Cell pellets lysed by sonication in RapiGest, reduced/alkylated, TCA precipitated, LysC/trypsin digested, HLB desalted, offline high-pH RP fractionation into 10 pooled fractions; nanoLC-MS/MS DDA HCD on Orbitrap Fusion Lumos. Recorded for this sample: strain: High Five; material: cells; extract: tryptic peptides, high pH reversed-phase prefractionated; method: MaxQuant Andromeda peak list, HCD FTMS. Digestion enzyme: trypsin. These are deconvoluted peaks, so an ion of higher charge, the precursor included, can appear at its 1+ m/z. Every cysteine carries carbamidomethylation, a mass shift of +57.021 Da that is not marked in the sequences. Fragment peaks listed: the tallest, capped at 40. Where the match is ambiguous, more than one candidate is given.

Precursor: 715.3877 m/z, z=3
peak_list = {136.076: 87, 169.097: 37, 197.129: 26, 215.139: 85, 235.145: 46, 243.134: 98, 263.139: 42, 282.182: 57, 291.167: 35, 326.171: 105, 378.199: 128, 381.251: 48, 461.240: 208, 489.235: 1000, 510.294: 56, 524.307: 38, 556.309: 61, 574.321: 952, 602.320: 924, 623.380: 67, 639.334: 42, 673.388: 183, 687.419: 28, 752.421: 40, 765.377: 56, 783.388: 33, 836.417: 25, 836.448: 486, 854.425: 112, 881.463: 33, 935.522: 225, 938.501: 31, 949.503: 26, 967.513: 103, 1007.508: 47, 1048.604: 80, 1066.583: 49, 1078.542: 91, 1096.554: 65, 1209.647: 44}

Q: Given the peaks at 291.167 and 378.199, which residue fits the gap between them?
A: They sit 87.032 apart, and that matches serine (S) (residue mass 87.032).

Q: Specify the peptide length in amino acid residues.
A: 21 residues.

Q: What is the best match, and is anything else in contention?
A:
1. IEPALVEEGSALVYVPVSSGK | 99%

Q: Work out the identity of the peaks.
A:
y6: 574.321
y8: 836.448
y9: 935.522
y7: 673.388
y4: 378.199
b2: 243.134
b11-18: 1078.542
imm. Y: 136.076
a2: 215.139
y10: 1048.604
b6: 623.380
b11: 1096.554
y6-18: 556.309
int PAL: 282.182
int PALVE: 510.294
int PALV: 381.251
b10-18: 1007.508
int VY-28: 235.145
b12: 1209.647
int PALVEE: 639.334
int VY: 263.139
b7: 752.421
b5: 524.307
int PA: 169.097
y3: 291.167
b8: 881.463
int VP: 197.129

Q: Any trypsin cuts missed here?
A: There are none.

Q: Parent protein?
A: Phosphoribosylformylglycinamidine synthase (LOC113502690, A0A7E5WHE2, Trichoplusia ni), residues 891 to 911; it is shared, with other genes numbering 1.